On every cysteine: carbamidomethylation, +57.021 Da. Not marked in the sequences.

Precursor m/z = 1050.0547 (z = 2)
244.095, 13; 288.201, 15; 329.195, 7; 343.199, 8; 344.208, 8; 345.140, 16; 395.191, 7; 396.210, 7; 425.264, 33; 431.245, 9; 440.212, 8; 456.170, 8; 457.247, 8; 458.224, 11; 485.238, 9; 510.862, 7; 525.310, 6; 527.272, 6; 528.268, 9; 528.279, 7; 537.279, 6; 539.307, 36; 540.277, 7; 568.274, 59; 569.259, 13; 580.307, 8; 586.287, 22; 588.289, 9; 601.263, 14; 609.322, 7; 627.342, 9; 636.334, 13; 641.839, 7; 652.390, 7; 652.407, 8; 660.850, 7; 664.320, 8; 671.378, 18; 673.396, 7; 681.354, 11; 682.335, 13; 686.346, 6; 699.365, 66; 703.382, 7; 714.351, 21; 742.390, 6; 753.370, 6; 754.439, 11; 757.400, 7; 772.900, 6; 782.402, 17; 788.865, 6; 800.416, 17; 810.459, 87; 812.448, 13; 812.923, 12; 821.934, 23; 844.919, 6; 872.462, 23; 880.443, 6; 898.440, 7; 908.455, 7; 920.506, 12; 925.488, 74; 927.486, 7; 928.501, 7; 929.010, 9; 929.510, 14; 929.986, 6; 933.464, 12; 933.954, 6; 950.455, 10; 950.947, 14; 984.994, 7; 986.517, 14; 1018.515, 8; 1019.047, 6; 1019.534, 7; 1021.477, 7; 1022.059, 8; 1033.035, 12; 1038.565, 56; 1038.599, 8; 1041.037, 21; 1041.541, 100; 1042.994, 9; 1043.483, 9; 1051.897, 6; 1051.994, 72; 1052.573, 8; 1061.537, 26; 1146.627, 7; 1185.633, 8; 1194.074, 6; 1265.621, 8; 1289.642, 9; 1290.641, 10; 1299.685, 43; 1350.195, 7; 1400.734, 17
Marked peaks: 288.20 [y2 +IR], 425.26 [y3 +H], 539.31 [y4 +N], 652.39 [y5 +L], 810.46 [y7 +GT], 925.49 [y8 +D], 1038.57 [y9 +L], 1185.63 [y10 +F], 1299.69 [y11 +N], 1400.73 [y12 +T], 757.40 [y13^2+ +L], 928.50 [y16^2+ +LTQ], 244.10 [b3 +GAD], 458.22 [b5 +LT], 586.29 [b6 +Q], 699.37 [b7 +L], 800.42 [b8 +T], 1061.54 [b10 +NF], 1289.64 [b12 +LD], 908.46 [y8-NH3], 641.84 [y11-NH3^2+], 812.45 [y14-H2O^2+], 812.92 [y14-NH3^2+], 440.21 [b5-H2O], 568.27 [b6-H2O], 569.26 [b6-NH3], 681.35 [b7-H2O], 682.34 [b7-NH3], 782.40 [b8-H2O], 671.38 [a7], 1041.04 [p-H2O^2+], 1041.54 [p-NH3^2+], 343.20 [internal LTQ], 929.01 [y16^2+ M+1], 929.51 [y16^2+ M+2], 1290.64 [b12 M+1]
Potential peptides:
  GADLTQLTNFLDGTLNHIR, probability 99%
Modifications: none
Chemical formula: C91H147N27O30
Theoretical neutral mass: 2098.0807 Da
Order not shown by the fragments: G1-D3, L4-T5, G13-T14, I18-R19

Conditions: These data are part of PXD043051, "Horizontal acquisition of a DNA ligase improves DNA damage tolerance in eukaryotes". The sample was obtained from Adineta vaga. Conditions of this sample: material: whole animal soluble protein extract. The protease here was trypsin. Tandem mass spectra were obtained on timsTOF Pro.